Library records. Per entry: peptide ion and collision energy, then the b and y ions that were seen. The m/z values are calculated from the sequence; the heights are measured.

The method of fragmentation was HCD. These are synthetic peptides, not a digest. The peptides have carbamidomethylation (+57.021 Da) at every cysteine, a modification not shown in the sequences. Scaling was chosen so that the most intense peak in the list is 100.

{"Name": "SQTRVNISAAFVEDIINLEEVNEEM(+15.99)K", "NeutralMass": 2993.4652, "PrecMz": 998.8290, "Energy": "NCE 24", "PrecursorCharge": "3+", "mz": [147.11, 216.10, 294.15, 423.19, 473.25, 479.26, 514.78, 552.23, 572.32, 588.31, 625.78, 637.85, 666.28, 682.32, 686.36, 702.37, 738.87, 759.88, 765.34, 799.44, 816.42, 860.90, 872.97, 886.47, 894.39, 910.44, 929.99, 957.51, 986.53, 1023.43, 1028.55, 1051.05, 1115.57, 1136.51, 1165.11, 1175.62, 1222.13, 1250.56, 1274.69, 1286.65, 1363.64, 1403.73, 1424.69, 1476.73, 1518.75, 1591.75, 1631.84, 1720.79, 1744.92, 1966.93], "i": [12, 4, 21, 24, 3, 8, 30, 23, 6, 47, 2, 41, 71, 7, 11, 19, 2, 100, 30, 33, 51, 2, 18, 10, 43, 2, 15, 22, 51, 78, 47, 11, 9, 28, 6, 34, 4, 75, 18, 6, 42, 8, 2, 7, 12, 9, 11, 8, 7, 2], "label": ["y1", "b2", "y2", "y3", "b4", "b9 2+", "b10 2+", "y4", "b5", "b11 2+", "y10 2+", "b12 2+", "y5", "y11 2+", "b6", "b13 2+", "y12 2+", "b14 2+", "y6", "b7", "b15 2+", "y14 2+", "b16 2+", "b8", "y7", "y15 2+", "b17 2+", "b9", "b18 2+", "y8", "b10", "b19 2+", "b20 2+", "y9", "b21 2+", "b11", "b22 2+", "y10", "b12", "b23 2+", "y11", "b13", "b25 2+", "y12", "b14", "y13", "b15", "y14", "b16", "y16"]}

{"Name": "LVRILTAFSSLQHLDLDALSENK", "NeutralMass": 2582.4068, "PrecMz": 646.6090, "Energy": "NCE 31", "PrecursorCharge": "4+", "mz": [147.11, 213.16, 261.16, 369.26, 477.23, 590.31, 595.43, 661.35, 696.48, 748.39, 767.51, 776.38, 791.91, 824.11, 835.42, 889.46, 908.96, 914.58, 944.48, 962.04, 997.56, 1004.49, 1117.57, 1254.63], "i": [35, 19, 52, 18, 50, 43, 25, 31, 36, 27, 100, 19, 43, 14, 93, 22, 27, 29, 15, 28, 18, 32, 14, 22], "label": ["y1", "b2", "y2", "b3", "y4", "y5", "b5", "y6", "b6", "y13 2+", "b7", "y7", "y14 2+", "y22 3+", "y15 2+", "y8", "y16 2+", "b8", "y17 2+", "b17 2+", "b18 2+", "y9", "y10", "y11"]}

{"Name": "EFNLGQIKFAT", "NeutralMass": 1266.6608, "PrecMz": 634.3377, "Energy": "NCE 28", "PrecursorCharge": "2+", "mz": [120.07, 191.10, 277.12, 338.17, 391.16, 439.26, 465.76, 466.27, 496.28, 504.25, 539.29, 561.27, 569.82, 574.81, 579.35, 707.41, 764.43, 802.41, 877.51, 930.50, 991.56, 1077.57, 1148.61], "i": [34, 22, 32, 8, 69, 2, 2, 53, 4, 15, 8, 2, 2, 8, 28, 12, 100, 14, 21, 7, 30, 16, 12], "label": ["y1", "y2", "b2", "y3", "b3", "y8 2+", "b8 2+", "y4", "y9 2+", "b4", "b9 2+", "b5", "y10 2+", "b10 2+", "y5", "y6", "y7", "b7", "y8", "b8", "y9", "b9", "b10"]}